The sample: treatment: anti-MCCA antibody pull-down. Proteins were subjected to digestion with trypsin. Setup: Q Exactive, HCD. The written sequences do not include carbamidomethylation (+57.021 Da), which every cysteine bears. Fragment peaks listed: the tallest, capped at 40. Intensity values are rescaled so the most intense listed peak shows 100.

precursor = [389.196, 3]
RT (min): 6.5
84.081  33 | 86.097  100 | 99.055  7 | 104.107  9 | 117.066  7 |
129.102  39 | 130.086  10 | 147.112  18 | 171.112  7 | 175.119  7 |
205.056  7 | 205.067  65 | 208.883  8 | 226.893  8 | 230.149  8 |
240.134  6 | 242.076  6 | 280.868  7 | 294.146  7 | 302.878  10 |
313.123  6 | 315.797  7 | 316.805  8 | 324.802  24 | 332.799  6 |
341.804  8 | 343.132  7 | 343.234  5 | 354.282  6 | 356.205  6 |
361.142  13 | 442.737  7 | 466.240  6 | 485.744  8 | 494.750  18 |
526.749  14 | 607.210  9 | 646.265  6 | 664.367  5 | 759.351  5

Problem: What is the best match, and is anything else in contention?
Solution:
1. LGSDEKEIM(ox)K, very high, 99%

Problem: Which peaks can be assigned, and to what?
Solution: {"imm. K-NH3": 84.081, "imm. L/I": 86.097, "y1-H2O": 129.102, "y1-NH3": 130.086, "y1": 147.112, "b2": 171.112, "a3": 230.149, "b3-H2O": 240.134, "y2": 294.146, "y3-CH4SO": 343.234, "y9-CH4SO²⁺": 494.750, "y9²⁺": 526.749, "y5": 664.367, "b7": 759.351}

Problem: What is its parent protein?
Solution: Tubulointerstitial nephritis antigen-like (Tinagl1, Q99JR5), residues 345 to 354.

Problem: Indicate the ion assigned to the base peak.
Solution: m/z 86.097 = imm. L/I; the immonium ion of leucine or isoleucine.

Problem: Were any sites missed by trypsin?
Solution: Uncut after K6; total 1.

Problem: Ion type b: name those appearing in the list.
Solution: b2 and b7.